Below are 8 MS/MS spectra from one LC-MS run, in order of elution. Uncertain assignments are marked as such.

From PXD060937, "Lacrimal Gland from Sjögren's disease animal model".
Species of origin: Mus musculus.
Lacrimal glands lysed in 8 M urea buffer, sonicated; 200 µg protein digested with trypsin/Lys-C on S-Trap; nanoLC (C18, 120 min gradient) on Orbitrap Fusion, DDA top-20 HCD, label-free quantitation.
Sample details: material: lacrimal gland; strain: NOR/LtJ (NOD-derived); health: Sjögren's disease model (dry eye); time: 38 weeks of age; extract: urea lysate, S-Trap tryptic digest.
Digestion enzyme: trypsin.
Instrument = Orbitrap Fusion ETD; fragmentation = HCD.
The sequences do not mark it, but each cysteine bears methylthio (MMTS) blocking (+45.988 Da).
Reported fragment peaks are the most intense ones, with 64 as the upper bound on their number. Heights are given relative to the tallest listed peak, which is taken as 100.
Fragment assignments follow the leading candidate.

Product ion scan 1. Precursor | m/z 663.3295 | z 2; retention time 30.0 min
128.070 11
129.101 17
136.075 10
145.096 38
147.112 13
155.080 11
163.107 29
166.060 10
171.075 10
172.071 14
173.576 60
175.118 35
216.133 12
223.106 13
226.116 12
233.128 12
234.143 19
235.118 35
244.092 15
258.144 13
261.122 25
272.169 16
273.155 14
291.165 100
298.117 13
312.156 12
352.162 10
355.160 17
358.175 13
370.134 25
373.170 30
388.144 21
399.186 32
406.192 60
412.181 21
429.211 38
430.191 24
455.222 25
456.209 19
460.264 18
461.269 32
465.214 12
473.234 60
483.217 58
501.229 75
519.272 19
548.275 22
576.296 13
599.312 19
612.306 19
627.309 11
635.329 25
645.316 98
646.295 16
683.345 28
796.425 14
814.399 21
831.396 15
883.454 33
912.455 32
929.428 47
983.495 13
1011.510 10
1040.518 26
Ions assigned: y1 175.118, a3 258.144, y2 272.169, y9 912.455, y10 983.495, y11 1040.518
Assignment: GN(deam)LGAGNGNLQGPR
Estimated probability: 50%
Other candidates: something unlisted - 50%

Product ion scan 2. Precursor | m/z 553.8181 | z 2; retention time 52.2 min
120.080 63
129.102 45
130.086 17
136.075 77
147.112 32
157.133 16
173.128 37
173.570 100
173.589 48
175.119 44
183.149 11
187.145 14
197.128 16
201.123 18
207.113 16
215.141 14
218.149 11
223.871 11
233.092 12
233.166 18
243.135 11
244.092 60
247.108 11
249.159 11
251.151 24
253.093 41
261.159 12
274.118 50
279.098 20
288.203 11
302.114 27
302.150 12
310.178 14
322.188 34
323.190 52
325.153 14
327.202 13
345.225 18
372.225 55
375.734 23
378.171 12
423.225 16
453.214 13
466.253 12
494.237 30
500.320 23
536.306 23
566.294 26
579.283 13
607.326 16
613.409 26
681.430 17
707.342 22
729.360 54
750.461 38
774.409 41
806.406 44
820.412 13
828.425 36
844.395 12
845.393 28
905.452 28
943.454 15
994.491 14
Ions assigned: y1-18 129.102, y1-17 130.086, y1 147.112, y2-17 201.123, y2 218.149, b2 244.092, y4 372.225, y7^2 375.734, b4 494.237, y5 500.320, b5 607.326, y6 613.409, y7 750.461
Assignment: DQIHIKPGAK
Estimated probability: 99%
Other candidates: nothing close
Explained intensity: 23%
Cleavages seen: 7 of 9

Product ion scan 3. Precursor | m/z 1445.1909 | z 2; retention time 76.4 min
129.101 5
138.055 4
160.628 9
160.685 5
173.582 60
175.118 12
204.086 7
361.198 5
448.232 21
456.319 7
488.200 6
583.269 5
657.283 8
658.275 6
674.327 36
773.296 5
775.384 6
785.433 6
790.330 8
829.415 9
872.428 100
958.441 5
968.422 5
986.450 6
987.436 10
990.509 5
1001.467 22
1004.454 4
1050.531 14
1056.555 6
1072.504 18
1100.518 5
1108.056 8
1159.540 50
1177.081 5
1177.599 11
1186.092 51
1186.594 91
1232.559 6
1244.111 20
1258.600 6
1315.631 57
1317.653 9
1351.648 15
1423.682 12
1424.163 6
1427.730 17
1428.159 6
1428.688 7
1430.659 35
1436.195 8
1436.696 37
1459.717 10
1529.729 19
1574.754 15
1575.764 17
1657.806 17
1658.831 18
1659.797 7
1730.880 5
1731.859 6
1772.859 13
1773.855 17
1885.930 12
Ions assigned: y1 175.118, y2 361.198, y3 448.232, b7-18 657.283, b7-17 658.275, y5 674.327, b8-17 773.296, y6 775.384, b8 790.330, y15^2 829.415, y7 872.428, b10-18 986.450, b10-17 987.436, y8 1001.467, b10 1004.454, y19^2 1050.531, y9 1072.504, b11-17 1100.518, y20^2 1108.056, y10 1159.540, y22-18^2 1177.081, y22-17^2 1177.599, y22^2 1186.092, y22^2 13C 1186.594, b12 1232.559, y11 1258.600, y12 1315.631, y13 1430.659, prec-18^2 1436.195, prec-17^2 1436.696, b14 1459.717, y14 1529.729, b15 1574.754, b15 13C 1575.764, y15 1657.806, y16 1772.859, y16 13C 1773.855, y17 1885.930
Assignment: TSNTN(deam)GVDTILDKVDGVSAEPTPESWR
Estimated probability: 85%
Other candidates: TSN(deam)TNGVDTILDKVDGVSAEPTPESWR - 10%
Explained intensity: 75%
Cleavages seen: 19 of 26

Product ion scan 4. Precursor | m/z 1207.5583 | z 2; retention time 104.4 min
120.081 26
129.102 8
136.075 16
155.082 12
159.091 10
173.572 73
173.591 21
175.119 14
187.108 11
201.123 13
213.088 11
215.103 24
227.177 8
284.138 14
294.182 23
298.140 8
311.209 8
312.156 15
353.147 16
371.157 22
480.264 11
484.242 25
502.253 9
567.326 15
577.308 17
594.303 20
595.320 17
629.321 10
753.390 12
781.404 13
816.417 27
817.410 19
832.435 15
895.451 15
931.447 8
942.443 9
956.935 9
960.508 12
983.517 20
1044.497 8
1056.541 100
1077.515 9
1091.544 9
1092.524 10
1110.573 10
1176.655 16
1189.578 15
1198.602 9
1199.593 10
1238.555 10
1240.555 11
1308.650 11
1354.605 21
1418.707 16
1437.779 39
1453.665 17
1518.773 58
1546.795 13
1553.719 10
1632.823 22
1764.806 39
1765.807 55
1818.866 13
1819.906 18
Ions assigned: immonium F 120.081, y1-18 129.102, a2 187.108, b2 215.103, int(PDV) 312.156, b4-18 371.157, b5-18 484.242, b5 502.253, y7 832.435, b9-18 942.443, y8 960.508, y9 1091.544, y10 1240.555, y11 1354.605, y12 1453.665, y15 1764.806, y15 13C 1765.807
Assignment: DVSSLFPDVVNCMQTDNLELK as its M+1 isotope
Estimated probability: 90%
Other candidates: nothing close
Explained intensity: 28%
Cleavages seen: 9 of 20

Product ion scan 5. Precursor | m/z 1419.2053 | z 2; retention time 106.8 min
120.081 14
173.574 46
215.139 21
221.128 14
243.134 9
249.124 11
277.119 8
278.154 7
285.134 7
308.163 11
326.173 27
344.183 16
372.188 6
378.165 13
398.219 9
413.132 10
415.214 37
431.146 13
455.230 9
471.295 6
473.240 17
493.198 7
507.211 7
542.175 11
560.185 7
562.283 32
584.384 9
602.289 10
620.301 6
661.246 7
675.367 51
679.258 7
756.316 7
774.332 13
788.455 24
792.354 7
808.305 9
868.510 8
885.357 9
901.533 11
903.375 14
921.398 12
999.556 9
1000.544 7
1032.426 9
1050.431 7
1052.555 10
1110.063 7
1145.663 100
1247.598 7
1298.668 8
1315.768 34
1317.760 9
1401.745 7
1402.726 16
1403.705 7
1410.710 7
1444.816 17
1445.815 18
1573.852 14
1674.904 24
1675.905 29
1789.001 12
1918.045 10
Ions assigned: immonium F 120.081, a2 215.139, int(TF-28) 221.128, b2 243.134, int(TF) 249.124, int(FE) 277.119, y2 278.154, int(FH) 285.134, b3-18 326.173, b3 344.183, int(TFE) 378.165, int(LFH) 398.219, y3 415.214, int(EN(deam)GE) 431.146, int(LPFL) 471.295, b4-18 473.240, int(TFEN(deam)) 493.198, y4 562.283, int(PFLIL) 584.384, b5-18 602.289, b5 620.301, y5 675.367, b7-18 774.332, y6 788.455, b7 792.354, y7 901.533, b8-18 903.375, b8 921.398, b9-18 1032.426, b9 1050.431, y9 1145.663, y11 1315.768, prec-17^2 1410.710, y12 1444.816, y12 13C 1445.815, y13 1573.852, y14 1674.904, y14 13C 1675.905
Assignment: EITFEN(deam)GEELTEEGLPFLILFHMK
Estimated probability: 85%
Other candidates: something unlisted - 15%
Explained intensity: 72%
Cleavages seen: 17 of 23

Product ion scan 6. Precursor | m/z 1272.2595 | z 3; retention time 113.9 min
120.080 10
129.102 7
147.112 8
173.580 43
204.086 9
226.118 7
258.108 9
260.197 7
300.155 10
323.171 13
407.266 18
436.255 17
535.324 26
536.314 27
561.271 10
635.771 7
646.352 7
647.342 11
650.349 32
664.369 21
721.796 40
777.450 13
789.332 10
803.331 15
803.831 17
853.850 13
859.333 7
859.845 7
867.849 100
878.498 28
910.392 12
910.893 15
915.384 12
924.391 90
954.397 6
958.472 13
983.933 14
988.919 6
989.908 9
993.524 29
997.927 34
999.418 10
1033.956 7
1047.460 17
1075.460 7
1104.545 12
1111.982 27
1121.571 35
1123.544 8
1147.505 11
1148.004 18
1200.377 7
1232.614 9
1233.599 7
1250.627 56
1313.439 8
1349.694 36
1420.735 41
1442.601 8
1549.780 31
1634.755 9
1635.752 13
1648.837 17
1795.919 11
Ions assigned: immonium F 120.080, y1-18 129.102, y1 147.112, y2 260.197, int(VEA) 300.155, int(PPQ) 323.171, y3 407.266, int(PPQI) 436.255, int(PPQIV) 535.324, y4 536.314, y5-18 646.352, y5-17 647.342, int(PPQIVN(deam)) 650.349, y5 664.369, y6 777.450, y7 878.498, y8 993.524, b19-17^2 1075.460, y9-17 1104.545, y9 1121.571, y10-18 1232.614, y10-17 1233.599, y10 1250.627, y11 1349.694, y12 1420.735, b13 1442.601, y13 1549.780, y14 1648.837, y15 1795.919
Assignment: ATPPQIVN(deam)GNHYCGDYELFVEAVEQDTLQEFLK
Estimated probability: 60%
Other candidates: ATPPQIVNGN(deam)HYCGDYELFVEAVEQDTLQEFLK - 15%; something unlisted - 25%

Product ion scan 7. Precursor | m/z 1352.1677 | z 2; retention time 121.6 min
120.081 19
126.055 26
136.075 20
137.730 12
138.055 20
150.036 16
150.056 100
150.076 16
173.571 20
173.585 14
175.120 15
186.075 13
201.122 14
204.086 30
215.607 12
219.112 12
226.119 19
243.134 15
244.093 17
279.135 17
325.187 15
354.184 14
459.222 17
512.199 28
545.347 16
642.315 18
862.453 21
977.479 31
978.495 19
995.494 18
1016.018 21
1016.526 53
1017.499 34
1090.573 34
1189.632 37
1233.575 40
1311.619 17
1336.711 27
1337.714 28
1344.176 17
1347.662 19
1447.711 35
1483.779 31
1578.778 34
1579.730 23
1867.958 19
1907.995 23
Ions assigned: immonium F 120.081, y1 175.120, y5 545.347, y8 862.453, y9 977.479, y10 1090.573, y11 1189.632, y12 1336.711, y12 13C 1337.714, y13 1483.779, y17 1907.995
Assignment: AIAFQDCPVDLFFVLDTSESVALR as its M+1 isotope
Estimated probability: 90%
Other candidates: nothing close
Explained intensity: 25%
Cleavages seen: 9 of 23

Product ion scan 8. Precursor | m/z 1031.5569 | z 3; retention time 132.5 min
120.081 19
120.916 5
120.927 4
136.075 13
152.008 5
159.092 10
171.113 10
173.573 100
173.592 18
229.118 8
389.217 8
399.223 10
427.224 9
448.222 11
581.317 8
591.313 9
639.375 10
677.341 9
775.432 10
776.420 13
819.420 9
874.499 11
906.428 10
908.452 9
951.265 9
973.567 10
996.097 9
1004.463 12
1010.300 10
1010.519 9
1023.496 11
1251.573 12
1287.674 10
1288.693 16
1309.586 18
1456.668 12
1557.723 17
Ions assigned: immonium F 120.081, immonium Y 136.075, a4 399.223, b4 427.224, y5 591.313, b6 639.375, y7 775.432, y8 874.499, y9 973.567, y12 1287.674
Assignment: TDPLVLVFVESLYSQLGQEVVAILESSR as its M+1 isotope
Estimated probability: 90%
Other candidates: nothing close
Explained intensity: 23%
Cleavages seen: 7 of 27